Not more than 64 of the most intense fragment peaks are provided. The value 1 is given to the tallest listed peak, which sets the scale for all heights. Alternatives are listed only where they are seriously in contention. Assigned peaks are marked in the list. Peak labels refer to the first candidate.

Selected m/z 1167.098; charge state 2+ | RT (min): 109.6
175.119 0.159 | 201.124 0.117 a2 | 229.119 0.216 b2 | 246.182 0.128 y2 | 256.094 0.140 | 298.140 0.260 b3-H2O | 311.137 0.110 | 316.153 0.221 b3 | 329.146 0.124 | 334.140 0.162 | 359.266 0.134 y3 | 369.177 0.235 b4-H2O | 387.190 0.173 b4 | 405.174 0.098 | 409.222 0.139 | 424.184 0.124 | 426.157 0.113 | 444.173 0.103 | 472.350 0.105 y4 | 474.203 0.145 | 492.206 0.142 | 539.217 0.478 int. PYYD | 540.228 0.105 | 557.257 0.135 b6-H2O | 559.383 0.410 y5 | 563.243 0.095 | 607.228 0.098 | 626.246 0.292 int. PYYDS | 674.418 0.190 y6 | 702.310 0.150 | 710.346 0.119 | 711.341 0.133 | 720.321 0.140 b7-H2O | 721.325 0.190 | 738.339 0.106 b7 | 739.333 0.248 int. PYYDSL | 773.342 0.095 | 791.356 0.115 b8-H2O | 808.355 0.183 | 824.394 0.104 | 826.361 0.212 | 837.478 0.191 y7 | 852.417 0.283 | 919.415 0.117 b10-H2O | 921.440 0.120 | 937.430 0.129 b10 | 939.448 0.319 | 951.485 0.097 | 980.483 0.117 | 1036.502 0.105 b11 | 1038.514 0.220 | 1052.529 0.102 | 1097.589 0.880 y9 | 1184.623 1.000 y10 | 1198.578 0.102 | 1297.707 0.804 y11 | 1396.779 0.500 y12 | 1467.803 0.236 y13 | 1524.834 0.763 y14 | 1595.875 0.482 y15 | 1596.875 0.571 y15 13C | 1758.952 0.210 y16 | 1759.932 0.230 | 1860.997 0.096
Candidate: LDSASTYAGAVISPYYDSLLVK
How sure: secure
Modifications: none
Matched intensity: 67%
Order taken from the database: L1-D2, S5-T6, P14-Y15, V21-K22

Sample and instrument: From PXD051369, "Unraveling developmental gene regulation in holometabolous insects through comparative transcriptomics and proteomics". The sample is from Bombyx mori. The sample: material: whole animal; time: egg, freshly laid (white); stage: egg. Proteins were cut into peptides with trypsin. Fragment spectra were generated by HCD and measured on Orbitrap Exploris 480.